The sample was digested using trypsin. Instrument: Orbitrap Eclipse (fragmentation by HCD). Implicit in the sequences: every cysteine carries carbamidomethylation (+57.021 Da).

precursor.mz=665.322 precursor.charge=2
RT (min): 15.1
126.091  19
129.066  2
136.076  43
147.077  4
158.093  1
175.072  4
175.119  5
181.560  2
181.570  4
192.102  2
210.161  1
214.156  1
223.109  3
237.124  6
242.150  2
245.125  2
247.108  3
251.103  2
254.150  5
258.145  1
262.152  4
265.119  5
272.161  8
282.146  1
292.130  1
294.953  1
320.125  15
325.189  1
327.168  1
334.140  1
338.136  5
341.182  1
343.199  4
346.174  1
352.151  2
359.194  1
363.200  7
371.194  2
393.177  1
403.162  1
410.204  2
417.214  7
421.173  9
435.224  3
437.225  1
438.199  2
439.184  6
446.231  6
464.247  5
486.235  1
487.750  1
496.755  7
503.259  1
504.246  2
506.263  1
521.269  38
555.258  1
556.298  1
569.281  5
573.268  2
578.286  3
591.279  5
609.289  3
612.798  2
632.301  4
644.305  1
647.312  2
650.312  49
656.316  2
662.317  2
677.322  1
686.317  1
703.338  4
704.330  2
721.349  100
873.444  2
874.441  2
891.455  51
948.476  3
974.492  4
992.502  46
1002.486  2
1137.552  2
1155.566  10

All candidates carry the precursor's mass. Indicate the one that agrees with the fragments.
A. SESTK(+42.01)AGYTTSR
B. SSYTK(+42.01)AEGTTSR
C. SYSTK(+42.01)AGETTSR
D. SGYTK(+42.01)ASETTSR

B fits best. b and y ions matched to peaks: 5 for A, 17 for B, 14 for C and 5 for D.

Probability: 99%
Peak labels: Imm-K(ac)-NH3 126.09, Imm-Y 136.08, a2 147.08, y1-NH3 158.09, b2 175.07, y1 175.12, int(K(+42.01)A-CO) 214.16, int(SY-CO) 223.11, int(YT-CO) 237.12, int(K(+42.01)A) 242.15, y2-NH3 245.13, int(YT-H2O) 247.11, int(SY) 251.10, int(TK(+42.01)-H2O) 254.15, y2 262.15, int(YT) 265.12, int(TK(+42.01)) 272.16, b3-H2O 320.13, int(TK(+42.01)A-H2O) 325.19, int(SYT-H2O) 334.14, b3 338.14, int(TK(+42.01)A) 343.20, y3-NH3 346.17, int(SYT) 352.15, y3 363.20, int(K(+42.01)AE) 371.19, int(YTK(+42.01)-H2O) 417.21, b4-H2O 421.17, int(YTK(+42.01)) 435.22, y8-H2O²⁺ 437.23, b4 439.18, y8²⁺ 446.23, y4 464.25, y9-H2O²⁺ 487.75, y9²⁺ 496.76, y5-H2O 503.26, y5-NH3 504.25, int(YTK(+42.01)A) 506.26, y5 521.27, y10-H2O²⁺ 569.28, y10²⁺ 578.29, b5-H2O 591.28, b5 609.29, y11-H2O²⁺ 612.80, y6-H2O 632.30, y6 650.31, parent-H2O²⁺ 656.32, b6-H2O 662.32, y7-H2O 703.34, y7 721.35, y8-H2O 873.44, y8-H2O+i 874.44, y8 891.46, y9-H2O 974.49, y9 992.50, y10-H2O 1137.55, y10 1155.57